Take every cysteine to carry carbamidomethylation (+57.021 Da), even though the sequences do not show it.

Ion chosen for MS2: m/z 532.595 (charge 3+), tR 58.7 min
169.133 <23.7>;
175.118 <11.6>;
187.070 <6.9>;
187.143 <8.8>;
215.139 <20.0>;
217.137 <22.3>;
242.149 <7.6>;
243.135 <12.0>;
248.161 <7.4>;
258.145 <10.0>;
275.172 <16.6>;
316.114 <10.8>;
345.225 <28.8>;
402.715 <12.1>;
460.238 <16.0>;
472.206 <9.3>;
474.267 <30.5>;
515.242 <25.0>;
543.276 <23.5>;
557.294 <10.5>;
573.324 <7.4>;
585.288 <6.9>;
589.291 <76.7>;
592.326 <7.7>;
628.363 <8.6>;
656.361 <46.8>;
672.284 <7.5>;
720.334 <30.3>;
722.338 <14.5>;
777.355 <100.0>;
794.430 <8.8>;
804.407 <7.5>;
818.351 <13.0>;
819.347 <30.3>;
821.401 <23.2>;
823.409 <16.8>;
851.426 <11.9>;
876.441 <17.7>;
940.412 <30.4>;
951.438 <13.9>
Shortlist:
#1 VKGEEIYGMDEGIR, 0.99
Modified residues: none
Molecular formula: C68H110N18O24S
Backbone bonds with an ion: 8 of 13
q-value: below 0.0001
Measured neutral mass: 1594.763 Da
Residues whose order the peaks leave open: V1-E5, G12-I13
Marked peaks: 175.118 -> y1; 187.070 -> internal-GE; 215.139 -> internal-EI-CO; 243.135 -> internal-EI; 316.114 -> internal-GEE; 345.225 -> y3; 474.267 -> y4; 543.276 -> b5; 589.291 -> y5; 628.363 -> a6; 656.361 -> b6; 720.334 -> y6; 777.355 -> y7; 876.441 -> b8; 940.412 -> y8

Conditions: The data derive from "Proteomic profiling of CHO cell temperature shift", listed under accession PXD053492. The sample material stems from Cricetulus griseus. The sample: strain: CHO-K1 (monoclonal antibody producing); material: cells; medium: SFM-II; treatment: 37 °C (no shift). The enzyme used for digestion was trypsin. Fragmentation was carried out by HCD, with Orbitrap Eclipse as the instrument.